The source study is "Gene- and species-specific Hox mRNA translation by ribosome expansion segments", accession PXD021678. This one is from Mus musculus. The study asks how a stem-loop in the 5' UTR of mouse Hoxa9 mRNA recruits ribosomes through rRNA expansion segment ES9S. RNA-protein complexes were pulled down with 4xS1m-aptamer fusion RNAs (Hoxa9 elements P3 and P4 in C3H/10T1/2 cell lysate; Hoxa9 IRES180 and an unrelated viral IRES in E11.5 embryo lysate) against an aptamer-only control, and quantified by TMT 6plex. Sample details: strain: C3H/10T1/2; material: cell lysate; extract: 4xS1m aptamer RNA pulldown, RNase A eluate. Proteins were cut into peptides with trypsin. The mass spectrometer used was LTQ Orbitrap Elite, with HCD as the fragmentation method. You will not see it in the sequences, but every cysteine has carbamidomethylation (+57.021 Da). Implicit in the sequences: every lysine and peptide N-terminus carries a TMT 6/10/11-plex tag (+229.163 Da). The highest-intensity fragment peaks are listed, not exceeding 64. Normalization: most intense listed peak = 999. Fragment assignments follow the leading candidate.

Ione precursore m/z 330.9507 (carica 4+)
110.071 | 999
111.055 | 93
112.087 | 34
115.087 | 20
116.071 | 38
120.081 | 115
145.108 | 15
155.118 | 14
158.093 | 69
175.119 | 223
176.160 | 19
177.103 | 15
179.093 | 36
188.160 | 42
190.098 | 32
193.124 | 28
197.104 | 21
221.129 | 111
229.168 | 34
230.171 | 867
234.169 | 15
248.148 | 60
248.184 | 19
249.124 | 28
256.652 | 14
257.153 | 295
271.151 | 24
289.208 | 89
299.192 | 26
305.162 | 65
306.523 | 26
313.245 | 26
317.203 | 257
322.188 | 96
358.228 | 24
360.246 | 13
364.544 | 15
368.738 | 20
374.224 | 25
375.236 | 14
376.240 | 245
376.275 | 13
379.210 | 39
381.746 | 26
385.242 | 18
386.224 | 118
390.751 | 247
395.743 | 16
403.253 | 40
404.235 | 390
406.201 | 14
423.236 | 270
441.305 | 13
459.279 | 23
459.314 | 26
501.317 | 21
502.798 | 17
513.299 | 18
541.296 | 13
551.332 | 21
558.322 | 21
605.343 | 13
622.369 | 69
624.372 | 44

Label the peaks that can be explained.
y1 (175.12) | y2 (322.19) | y3 (423.24) | y4++ (390.75) | y5++ (459.28) | y5+++ (306.52) | y6++ (502.80) | b1 (317.20) | b2 (404.24) | b3 (541.30) | b3++ (271.15) | y1-NH3 (158.09) | y2-NH3 (305.16) | y4-H2O++ (381.75) | b2-H2O (386.22) | a1 (289.21) | a2 (376.24) | a3 (513.30) | int(TF-CO) (221.13) | int(TF) (249.12) | int(KT-H2O) (441.31) | int(KT) (459.31) | imm. H (110.07) | imm. R-NH3 (112.09) | imm. F (120.08) | cleaved tag (230.17)

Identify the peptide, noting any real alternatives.
SSHKTFR
Certainty: confident, 99%
Other possibilities: none in contention

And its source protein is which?
Large ribosomal subunit protein eL39 (Rpl39, P62892), residues 2 to 8.